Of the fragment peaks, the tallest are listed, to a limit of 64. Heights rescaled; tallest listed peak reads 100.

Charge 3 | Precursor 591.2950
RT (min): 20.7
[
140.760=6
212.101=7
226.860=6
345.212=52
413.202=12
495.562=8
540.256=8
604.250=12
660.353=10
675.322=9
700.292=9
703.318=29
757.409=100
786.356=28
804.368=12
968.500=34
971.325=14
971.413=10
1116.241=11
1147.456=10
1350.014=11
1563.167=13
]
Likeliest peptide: FTHAM[Oxidation]VTPNPSLDPTK
Confidence in the match: 90%
Formula: C78H122N20O25S | Monoisotopic mass: 1770.8611 Da | Mass error: +1.2 ppm | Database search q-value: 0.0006 | Measured neutral mass: 1770.863 Da
Interpreted peaks: {"212.101": "int PN", "345.212": "y3", "413.202": "int PSLD", "540.256": "b5-CH4SO", "604.250": "b5", "660.353": "y6", "675.322": "a6", "703.318": "b6", "757.409": "y7", "786.356": "b7-H2O", "804.368": "b7", "968.500": "y9"}

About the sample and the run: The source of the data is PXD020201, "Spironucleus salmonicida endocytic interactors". The biological source of the sample is Spironucleus salmonicida. Conditions of this sample: extract: native anti-HA co-immunoprecipitation eluate. Proteins were digested with trypsin. Instrument: Orbitrap Fusion Lumos.